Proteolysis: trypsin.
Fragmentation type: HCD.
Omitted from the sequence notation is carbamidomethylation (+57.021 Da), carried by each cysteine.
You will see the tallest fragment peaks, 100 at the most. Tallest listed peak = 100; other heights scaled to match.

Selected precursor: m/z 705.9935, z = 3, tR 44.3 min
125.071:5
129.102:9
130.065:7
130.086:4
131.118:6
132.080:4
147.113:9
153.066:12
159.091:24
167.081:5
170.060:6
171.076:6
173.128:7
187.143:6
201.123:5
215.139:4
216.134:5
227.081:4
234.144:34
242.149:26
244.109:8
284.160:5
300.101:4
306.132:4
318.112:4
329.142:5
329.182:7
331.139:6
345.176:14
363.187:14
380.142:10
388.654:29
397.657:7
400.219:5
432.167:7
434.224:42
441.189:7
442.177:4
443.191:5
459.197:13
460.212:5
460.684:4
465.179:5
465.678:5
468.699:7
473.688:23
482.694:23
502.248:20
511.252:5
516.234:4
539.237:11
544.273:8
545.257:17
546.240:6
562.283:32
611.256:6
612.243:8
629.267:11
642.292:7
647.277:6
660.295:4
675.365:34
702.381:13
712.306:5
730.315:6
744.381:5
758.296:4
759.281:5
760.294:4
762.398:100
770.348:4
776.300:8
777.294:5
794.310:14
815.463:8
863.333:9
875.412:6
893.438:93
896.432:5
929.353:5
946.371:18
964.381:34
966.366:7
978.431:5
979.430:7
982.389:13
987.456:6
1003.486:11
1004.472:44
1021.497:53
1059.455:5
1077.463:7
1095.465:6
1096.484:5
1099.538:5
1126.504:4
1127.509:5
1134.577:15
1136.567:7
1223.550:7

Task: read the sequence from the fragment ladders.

Precursor at m/z 705.9935 and 3+, hence neutral mass 2114.959 Da.

Starting from water plus a proton (19.018), the y series reads from the C-terminus:
y1 147.113: +128.095 = K
y2 234.144: +87.031 = S
y3 363.187: +129.043 = E
y4 434.224: +71.037 = A
y5 562.283: +128.059 = Q
y6 675.365: +113.082 = L/I
y7 762.398: +87.033 = S
y8 893.438: +131.040 = M
y9 1021.497: +128.059 = Q
y10 1134.577: +113.080 = L/I
How far from the last y ion to MH+? 981.39 = residues not identified by this step

b series, N-terminal residue first, counted from a proton (1.007):
b2 244.109: +243.102 = possibly D + Q, or E + N, or G + W
b3 331.139: +87.030 = S
b4 459.197: +128.058 = Q
b6 647.277: +188.080 = possibly G + M, or S + T
b7 794.310: +147.033 = M(+15.99)
b9 982.389: +188.079 = possibly G + M, or S + T

What the steps support is {243.102}SQ{188.080}M(ox){188.079}LQMSLQAESK; they leave the rest open. L is written for L/I.

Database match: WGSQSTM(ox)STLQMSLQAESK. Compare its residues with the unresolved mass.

WG accounts for the 243.102 gap (calc. 243.101).
ST accounts for the 188.080 gap (calc. 188.080).
ST accounts for the 188.079 gap (calc. 188.080).
Total: 2114.961 Da calculated, 2114.959 Da from the precursor.

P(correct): 0.99
Explained peaks: 129.102 is y1-H2O; 130.086 is y1-NH3; 147.113 is y1; 159.091 is immonium W; 173.128 is int SL-CO; 187.143 is int TL-CO; 201.123 is int SL; 215.139 is int TL; 216.134 is y2-H2O; 234.144 is y2; 242.149 is int LQ; 244.109 is b2; 329.182 is y6-H2O++; 331.139 is b3; 345.176 is y3-H2O; 363.187 is y3; 400.219 is int SLQA; 434.224 is y4; 441.189 is b4-H2O; 459.197 is b4; 502.248 is y9-H2O++; 511.252 is y9++; 544.273 is y5-H2O; 545.257 is y5-NH3; 562.283 is y5; 629.267 is b6-H2O; 647.277 is b6; 675.365 is y6; 730.315 is b7-CH4SO; 744.381 is y7-H2O; 762.398 is y7; 776.300 is b7-H2O; 794.310 is b7; 863.333 is b8-H2O; 893.438 is y8; 964.381 is b9-H2O; 982.389 is b9; 1003.486 is y9-H2O; 1004.472 is y9-NH3; 1021.497 is y9; 1077.463 is b10-H2O; 1134.577 is y10